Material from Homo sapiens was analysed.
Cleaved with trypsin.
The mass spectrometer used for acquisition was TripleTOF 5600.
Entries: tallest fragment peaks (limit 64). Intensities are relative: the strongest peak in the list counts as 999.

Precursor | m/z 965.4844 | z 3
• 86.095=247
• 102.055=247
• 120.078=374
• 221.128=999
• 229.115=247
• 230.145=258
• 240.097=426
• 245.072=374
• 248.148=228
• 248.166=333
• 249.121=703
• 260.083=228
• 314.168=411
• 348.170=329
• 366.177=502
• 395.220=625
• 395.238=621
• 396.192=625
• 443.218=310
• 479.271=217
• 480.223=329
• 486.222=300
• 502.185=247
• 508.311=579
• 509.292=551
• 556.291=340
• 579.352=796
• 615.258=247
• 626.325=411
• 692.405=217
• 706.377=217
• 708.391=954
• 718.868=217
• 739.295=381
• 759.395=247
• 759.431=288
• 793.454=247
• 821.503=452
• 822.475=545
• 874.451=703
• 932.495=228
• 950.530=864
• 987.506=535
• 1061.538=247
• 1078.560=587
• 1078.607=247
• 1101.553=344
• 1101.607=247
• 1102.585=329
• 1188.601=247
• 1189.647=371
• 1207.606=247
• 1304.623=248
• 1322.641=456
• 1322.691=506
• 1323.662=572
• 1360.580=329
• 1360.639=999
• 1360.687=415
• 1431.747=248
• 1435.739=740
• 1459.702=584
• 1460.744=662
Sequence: TFFILHDINSDGVLDEQELEALFTK
P(correct): 99%
Mods: none | Theoretical neutral mass: 2893.4386 Da | Mass error: -2.5 ppm | Protein: Nucleobindin-1 (NUCB1, Q02818) | Residues: 247-271 | Order taken from the database: T1-F2, I4-H6, I8-N9, D11-G12, E18-L19, L22-K25
Annotated peaks: 86.095 Imm-L/I; 102.055 Imm-E; 120.078 Imm-F; 221.128 a2; 229.115 int DI; 249.121 b2; 314.168 int LEA; 366.177 int LHD; 396.192 b3; 508.311 y4; 579.352 y5; 708.391 y6; 759.395 y13-NH3 2+; 759.431 b6; 874.451 b7; 932.495 y8-H2O; 950.530 y8; 1061.538 y9-NH3; 1078.560 y9; 1101.553 b9; 1188.601 b10; 1207.606 y10; 1304.623 y11-H2O; 1322.641 y11; 1323.662 y23 2+; 1360.639 b12; 1435.739 y12; 1459.702 b13